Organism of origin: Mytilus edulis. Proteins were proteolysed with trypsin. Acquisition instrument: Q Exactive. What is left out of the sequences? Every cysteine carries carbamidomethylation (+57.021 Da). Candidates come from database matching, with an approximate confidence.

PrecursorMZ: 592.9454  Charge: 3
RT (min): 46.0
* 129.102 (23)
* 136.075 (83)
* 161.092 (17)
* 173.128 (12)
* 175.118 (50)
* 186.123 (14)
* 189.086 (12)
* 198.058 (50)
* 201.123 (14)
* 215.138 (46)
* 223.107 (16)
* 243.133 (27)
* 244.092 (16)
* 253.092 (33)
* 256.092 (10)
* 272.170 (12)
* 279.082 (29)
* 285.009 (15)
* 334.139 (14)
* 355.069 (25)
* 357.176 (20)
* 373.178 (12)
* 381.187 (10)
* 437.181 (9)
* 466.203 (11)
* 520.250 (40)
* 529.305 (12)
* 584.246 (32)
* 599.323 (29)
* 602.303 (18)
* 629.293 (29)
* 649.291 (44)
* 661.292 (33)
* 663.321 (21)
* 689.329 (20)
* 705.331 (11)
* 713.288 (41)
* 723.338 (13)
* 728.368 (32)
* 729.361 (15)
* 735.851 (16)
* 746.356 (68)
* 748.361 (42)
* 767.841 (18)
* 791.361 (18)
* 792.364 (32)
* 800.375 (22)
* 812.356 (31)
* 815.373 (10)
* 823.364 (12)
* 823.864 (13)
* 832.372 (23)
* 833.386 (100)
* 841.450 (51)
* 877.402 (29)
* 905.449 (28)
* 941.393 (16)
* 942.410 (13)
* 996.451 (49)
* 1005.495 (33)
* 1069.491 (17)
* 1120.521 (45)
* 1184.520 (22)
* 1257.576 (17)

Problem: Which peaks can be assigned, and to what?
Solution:
- y1 +R, 175.118
- y3 +M[Oxidation]D, 437.181
- y4 +F, 584.246
- y5 +E, 713.288
- y6 +V, 812.356
- y7 +E, 941.393
- y8 +K, 1069.491
- y9 +D, 1184.520
- y10 2+ +H, 661.292
- y12 2+ +NV, 767.841
- y13 2+ +E, 832.372
- b2 +IE, 243.133
- b3 +N, 357.176
- y3-CH4SO, 373.178
- y4-CH4SO, 520.250
- y5-CH4SO, 649.291
- y6-CH4SO, 748.361
- y7-CH4SO, 877.402
- y8-CH4SO, 1005.495
- y9-CH4SO, 1120.521
- y10-CH4SO, 1257.576
- y10-CH4SO 2+, 629.293
- y12-CH4SO 2+, 735.851
- y13-H2O 2+, 823.364
- a2, 215.138
- int(HDK), 381.187
- int(NVHD), 466.203
- y13-H2O 2+ 13C, 823.864

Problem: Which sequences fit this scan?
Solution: IENVHDKEVEFM[Oxidation]DR
Assignment confidence: 0.99

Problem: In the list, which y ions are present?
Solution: y1, y3, y4, y5, y6, y7, y8, y9, y10, y12 and y13.

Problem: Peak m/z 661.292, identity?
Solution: The signal at m/z 661.292 is annotated y10 2+: the last 10 residues (HDKEVEFMDR), charge 2+.

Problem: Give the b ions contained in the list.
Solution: b2 and b3.

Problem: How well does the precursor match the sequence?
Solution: The m/z calculates to 592.9456, so the error is -0.3 ppm.